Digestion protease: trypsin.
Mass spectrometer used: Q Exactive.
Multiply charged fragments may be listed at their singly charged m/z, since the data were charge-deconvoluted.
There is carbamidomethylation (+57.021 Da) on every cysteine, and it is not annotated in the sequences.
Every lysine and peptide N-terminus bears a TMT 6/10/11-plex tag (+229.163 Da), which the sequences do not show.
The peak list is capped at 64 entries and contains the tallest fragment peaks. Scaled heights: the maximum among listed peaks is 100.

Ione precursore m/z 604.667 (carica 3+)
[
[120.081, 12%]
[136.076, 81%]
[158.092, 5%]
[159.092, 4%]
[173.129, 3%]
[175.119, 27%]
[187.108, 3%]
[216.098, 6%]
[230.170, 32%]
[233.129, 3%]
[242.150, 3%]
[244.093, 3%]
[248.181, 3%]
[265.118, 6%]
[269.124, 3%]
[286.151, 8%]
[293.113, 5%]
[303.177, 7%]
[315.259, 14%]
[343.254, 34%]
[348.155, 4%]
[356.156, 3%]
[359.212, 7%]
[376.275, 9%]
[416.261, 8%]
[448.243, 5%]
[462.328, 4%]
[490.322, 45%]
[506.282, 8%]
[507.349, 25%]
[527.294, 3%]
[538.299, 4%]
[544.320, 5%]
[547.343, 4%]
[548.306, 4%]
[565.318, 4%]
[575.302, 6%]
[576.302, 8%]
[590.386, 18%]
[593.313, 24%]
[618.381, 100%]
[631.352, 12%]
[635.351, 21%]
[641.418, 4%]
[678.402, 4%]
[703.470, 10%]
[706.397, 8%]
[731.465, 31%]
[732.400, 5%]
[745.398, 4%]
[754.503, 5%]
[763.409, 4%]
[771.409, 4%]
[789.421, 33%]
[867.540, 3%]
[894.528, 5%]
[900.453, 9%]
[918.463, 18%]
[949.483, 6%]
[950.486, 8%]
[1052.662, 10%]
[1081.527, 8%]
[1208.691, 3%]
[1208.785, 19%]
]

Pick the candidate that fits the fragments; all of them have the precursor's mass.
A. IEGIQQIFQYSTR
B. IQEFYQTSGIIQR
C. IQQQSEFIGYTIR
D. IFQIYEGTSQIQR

(D)
Looking at matched b and y ions, we get 2 for A, 4 for B, 2 for C and 14 for D.

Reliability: 0.99
Peak labels:
618.381 → b3
136.076 → imm Y
490.322 → b2
343.254 → b1
789.421 → y7
230.170 → tag ion
731.465 → b4
175.119 → y1
590.386 → a3
918.463 → y8
315.259 → a1
631.352 → y5
120.081 → imm F
703.470 → a4
900.453 → y8-H2O
286.151 → y2-NH3
416.261 → y3
1081.527 → y9
303.177 → y2
265.118 → YE-CO internal
216.098 → SQ internal
158.092 → y1-NH3
732.400 → y6
544.320 → y4
293.113 → YE internal
894.528 → b5
462.328 → a2
771.409 → y7-H2O
527.294 → y4-NH3
242.150 → QI internal